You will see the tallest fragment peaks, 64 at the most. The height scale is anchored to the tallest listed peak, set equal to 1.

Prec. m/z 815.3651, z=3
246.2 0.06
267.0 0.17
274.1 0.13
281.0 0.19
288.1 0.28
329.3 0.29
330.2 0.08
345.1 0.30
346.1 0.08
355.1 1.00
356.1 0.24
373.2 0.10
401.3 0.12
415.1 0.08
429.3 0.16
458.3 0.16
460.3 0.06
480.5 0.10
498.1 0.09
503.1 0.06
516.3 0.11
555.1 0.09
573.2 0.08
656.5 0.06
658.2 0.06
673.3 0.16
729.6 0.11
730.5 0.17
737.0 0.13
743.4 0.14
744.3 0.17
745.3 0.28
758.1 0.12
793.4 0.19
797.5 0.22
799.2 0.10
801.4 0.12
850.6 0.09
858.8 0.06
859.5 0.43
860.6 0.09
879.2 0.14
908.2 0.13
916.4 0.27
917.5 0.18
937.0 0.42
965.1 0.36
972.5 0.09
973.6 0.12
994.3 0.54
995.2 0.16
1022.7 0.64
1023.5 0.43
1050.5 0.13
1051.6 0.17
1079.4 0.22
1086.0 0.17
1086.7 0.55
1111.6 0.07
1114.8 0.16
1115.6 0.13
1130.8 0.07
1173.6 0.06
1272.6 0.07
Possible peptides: {"SEAIDGNGEIK[Carboxymethyl]GENIDADNDGPR": "70%", "something unlisted": "30%"}
Fragment matches: b3+ at 288.1; y3+ at 329.3; b4+ at 401.3; b5+ at 516.3; b6+ at 573.2; y6+ at 673.3; b14++ at 737.0; y21+++ at 743.4; y7+ or b8+ at 744.3; b15++ at 793.4; y8+ at 859.5; y8+ isotope at 860.6; y18++ at 965.1; y9+ at 972.5; y19++ at 1022.7; y20++ at 1079.4; y10+ at 1086.7; y21++ at 1114.8; y12+ at 1272.6

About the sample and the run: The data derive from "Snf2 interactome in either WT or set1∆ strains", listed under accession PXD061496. Sample: Saccharomyces cerevisiae. Protease for the digest: trypsin. The mass spectrometer was Orbitrap Fusion. Expect fragment mass errors of up to 0.5 m/z.